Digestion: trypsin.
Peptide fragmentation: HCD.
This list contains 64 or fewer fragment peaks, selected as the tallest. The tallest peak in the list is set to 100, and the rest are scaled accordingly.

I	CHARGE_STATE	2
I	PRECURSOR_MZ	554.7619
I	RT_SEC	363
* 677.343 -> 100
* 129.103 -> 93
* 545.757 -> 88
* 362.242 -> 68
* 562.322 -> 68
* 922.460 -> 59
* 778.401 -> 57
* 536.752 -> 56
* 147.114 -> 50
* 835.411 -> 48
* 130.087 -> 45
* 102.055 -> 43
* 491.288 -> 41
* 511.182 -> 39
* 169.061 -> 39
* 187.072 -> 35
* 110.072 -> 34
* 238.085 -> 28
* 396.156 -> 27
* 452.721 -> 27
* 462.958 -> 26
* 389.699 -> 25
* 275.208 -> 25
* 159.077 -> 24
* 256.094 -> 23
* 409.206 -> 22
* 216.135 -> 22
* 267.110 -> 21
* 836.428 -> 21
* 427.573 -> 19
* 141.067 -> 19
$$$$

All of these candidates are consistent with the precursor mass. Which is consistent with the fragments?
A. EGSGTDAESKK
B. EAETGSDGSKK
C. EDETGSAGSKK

Candidate A. Matches (b and y ions) = 11 for A, 3 for B and 3 for C.

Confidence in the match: high, 99%
Fragment annotation:
mz,ion
102.055,a1
129.103,y1-H2O
130.087,y1-NH3
147.114,y1
159.077,a2
169.061,b2-H2O
187.072,b2
216.135,int. SK
256.094,b3-H2O
275.208,y2
362.242,y3
389.699,y7++
409.206,y8-H2O++
452.721,y9-H2O++
491.288,y4
545.757,p-H2O++
562.322,y5
677.343,y6
778.401,y7
835.411,y8
922.460,y9